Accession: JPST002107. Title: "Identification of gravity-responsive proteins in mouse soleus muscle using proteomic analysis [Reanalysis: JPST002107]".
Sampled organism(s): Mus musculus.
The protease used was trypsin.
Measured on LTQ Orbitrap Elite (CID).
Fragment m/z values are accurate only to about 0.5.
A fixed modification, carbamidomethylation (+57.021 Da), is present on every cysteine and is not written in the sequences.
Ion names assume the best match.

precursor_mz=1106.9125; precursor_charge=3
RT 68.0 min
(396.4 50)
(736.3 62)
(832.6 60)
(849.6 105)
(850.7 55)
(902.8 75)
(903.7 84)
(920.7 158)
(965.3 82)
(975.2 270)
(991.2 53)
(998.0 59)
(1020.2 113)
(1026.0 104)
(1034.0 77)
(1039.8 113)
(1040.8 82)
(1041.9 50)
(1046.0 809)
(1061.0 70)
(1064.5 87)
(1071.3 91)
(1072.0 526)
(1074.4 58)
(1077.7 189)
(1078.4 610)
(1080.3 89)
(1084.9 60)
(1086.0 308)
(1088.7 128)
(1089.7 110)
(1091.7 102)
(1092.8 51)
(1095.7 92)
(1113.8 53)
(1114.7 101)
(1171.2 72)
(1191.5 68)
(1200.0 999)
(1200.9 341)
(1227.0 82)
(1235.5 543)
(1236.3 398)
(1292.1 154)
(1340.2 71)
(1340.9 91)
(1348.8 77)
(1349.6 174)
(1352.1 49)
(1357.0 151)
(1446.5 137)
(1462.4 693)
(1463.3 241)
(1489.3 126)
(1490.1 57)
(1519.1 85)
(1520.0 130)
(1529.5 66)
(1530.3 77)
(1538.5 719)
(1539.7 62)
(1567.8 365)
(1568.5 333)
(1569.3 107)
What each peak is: 998.0 = y18^2, 1200.0 = y22^2, 1235.5 = y23^2, 1292.1 = y24^2, 1349.6 = y25^2, 1462.4 = y27^2, 975.2 = y27^3, 1519.1 = y28^2, 1567.8 = y29^2, 1046.0 = y29^3, 736.3 = b7, 849.6 = b8, 1074.4 = b11, 1078.4 = b21^2, 1352.1 = b25^2, 1538.5 = b29^2, 1026.0 = b29^3, 1340.2 = y25-H2O^2, 1529.5 = b29-H2O^2, 920.7 = b9 or y16^2, 850.7 = b8 isotope
Interpretation: SPPNPENIAPGYSGPLKEIPPERFN[Deamidated]TTAVPK
ID confidence: possible, 50%
Competing matches: something unlisted [possible, 50%]
Precursor neutral mass: 3317.716 Da